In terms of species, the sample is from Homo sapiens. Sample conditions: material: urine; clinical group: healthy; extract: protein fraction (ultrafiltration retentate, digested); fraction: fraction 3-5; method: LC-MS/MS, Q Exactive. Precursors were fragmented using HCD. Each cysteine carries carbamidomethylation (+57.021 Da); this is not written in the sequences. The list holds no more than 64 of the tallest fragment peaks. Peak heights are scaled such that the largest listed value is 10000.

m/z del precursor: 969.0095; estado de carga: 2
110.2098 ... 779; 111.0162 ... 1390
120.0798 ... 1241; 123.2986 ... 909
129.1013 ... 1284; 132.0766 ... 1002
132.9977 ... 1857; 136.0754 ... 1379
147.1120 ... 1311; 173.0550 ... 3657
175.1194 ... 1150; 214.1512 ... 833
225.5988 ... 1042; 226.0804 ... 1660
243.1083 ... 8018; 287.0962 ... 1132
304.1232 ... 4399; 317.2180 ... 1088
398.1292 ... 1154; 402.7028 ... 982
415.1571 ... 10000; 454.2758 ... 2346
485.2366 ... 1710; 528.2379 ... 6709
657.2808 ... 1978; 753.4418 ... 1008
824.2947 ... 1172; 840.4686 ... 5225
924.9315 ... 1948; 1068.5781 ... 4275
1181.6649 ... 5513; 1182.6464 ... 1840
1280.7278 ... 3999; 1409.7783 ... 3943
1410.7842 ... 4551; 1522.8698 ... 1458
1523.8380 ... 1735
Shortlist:
* [Carbamyl]-ENQLEVLEVSWLHGLK - 0.99
Molecular formula: C87H137N23O27; Calculated monoisotopic mass: 1936.0054 Da; Mass error: -0.5 ppm; Residues the ladder does not order: E8-V9, W11-L12, G14-L15
Fragment assignments:
* 129.1013 = y1-H2O
* 147.1120 = y1
* 173.0550 = b1
* 243.1083 = internal-NQ
* 287.0962 = b2
* 317.2180 = y3
* 398.1292 = b3-NH3
* 415.1571 = b3
* 454.2758 = y4
* 485.2366 = internal-NQLE
* 528.2379 = b4
* 657.2808 = b5
* 753.4418 = y6
* 840.4686 = y7
* 1068.5781 = y9
* 1181.6649 = y10
* 1280.7278 = y11
* 1409.7783 = y12
* 1410.7842 = y12 isotope
* 1522.8698 = y13